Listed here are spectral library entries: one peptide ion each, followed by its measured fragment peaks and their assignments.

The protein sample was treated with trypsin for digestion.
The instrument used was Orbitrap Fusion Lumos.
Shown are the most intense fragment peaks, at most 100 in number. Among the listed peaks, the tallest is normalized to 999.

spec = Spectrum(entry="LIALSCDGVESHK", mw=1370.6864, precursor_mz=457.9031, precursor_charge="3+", peakList=[(120.08, 695), (129.10, 477, "y1-H2O"), (130.09, 269, "y1-NH3"), (136.08, 638), (142.12, 140), (143.12, 59), (147.11, 514, "y1"), (157.13, 500), (159.09, 95), (169.13, 71), (173.13, 89), (175.12, 289), (183.15, 45), (185.13, 254), (185.16, 90), (187.11, 43), (187.14, 363), (197.13, 69), (199.18, 539, "a2"), (201.12, 105), (203.12, 54), (215.14, 166), (217.13, 69), (219.15, 421), (221.10, 49), (225.10, 49), (227.14, 62), (227.18, 165, "b2"), (229.12, 53), (233.13, 276), (235.14, 48), (237.13, 51), (244.17, 60), (245.08, 48), (247.14, 101), (249.10, 47), (260.20, 83), (261.12, 106), (265.12, 76), (267.11, 65), (272.16, 55), (279.10, 90), (284.17, 94, "y2"), (292.17, 82), (293.11, 54), (295.15, 52), (298.21, 53, "b3"), (310.18, 553), (312.18, 113), (322.19, 77), (334.69, 69), (344.15, 65), (357.25, 69), (371.21, 112, "y3"), (380.15, 322), (390.17, 43), (392.18, 187), (408.14, 187), (408.22, 121), (409.24, 79), (419.69, 66), (423.26, 204), (425.26, 185), (427.25, 45), (465.23, 55), (474.23, 49), (475.22, 43), (479.21, 58), (481.21, 69, "y9++"), (482.24, 62, "y4-H2O"), (493.23, 147), (500.25, 139, "y4"), (500.78, 54), (505.19, 178), (507.21, 64), (524.27, 69), (538.28, 213), (556.29, 55), (576.27, 57), (601.30, 43), (611.34, 125), (635.31, 69), (651.34, 59), (653.32, 220), (656.33, 179, "y6"), (665.33, 46), (668.36, 999), (701.35, 629), (702.34, 73), (714.38, 49), (771.36, 126, "y7"), (784.39, 57), (802.40, 971), (812.38, 56), (815.43, 390), (816.39, 336), (817.38, 195), (874.37, 157, "y8"), (943.39, 96, "y9-H2O"), (961.40, 552, "y9")])
Probability: 99%

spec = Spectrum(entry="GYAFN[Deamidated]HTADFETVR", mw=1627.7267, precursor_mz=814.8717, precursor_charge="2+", peakList=[(136.08, 588, "Y immonium"), (138.05, 109), (141.10, 113), (143.12, 152), (147.11, 402), (148.06, 84), (155.08, 151, "int(TA-H2O)"), (157.13, 94), (159.32, 105), (171.11, 121), (173.09, 112, "int(TA)"), (174.42, 90), (175.12, 789, "y1"), (185.13, 132), (185.16, 109), (186.09, 143), (187.07, 112, "int(AD)"), (193.10, 550, "a2"), (199.11, 111), (200.14, 126), (201.12, 187, "int(TV)"), (204.13, 140), (211.14, 159), (213.16, 117), (215.14, 144), (217.08, 131), (218.15, 141), (221.09, 705, "b2"), (225.10, 109, "int(N[Deamidated]H-CO)"), (226.12, 119), (235.11, 231, "int(YA)"), (240.14, 149), (242.15, 126), (247.11, 171), (249.12, 137), (253.09, 162, "int(N[Deamidated]H)"), (257.16, 126, "y2-NH3"), (263.10, 110, "int(FN[Deamidated])"), (292.13, 430, "b3"), (346.18, 131), (375.24, 116, "y3"), (410.16, 124), (504.27, 132, "y4"), (529.26, 376, "y9-H2O++"), (538.25, 172, "y9++"), (651.34, 668, "y5"), (663.29, 234), (695.82, 152, "y12-H2O++"), (766.36, 202, "y6"), (797.40, 176), (806.37, 239, "p-NH3++"), (837.41, 586, "y7"), (938.46, 999, "y8"), (948.44, 150), (1075.51, 443, "y9"), (1190.54, 479, "y10"), (1337.59, 149, "y11"), (1408.66, 148, "y12"), (1526.86, 133)])
Probability: 99%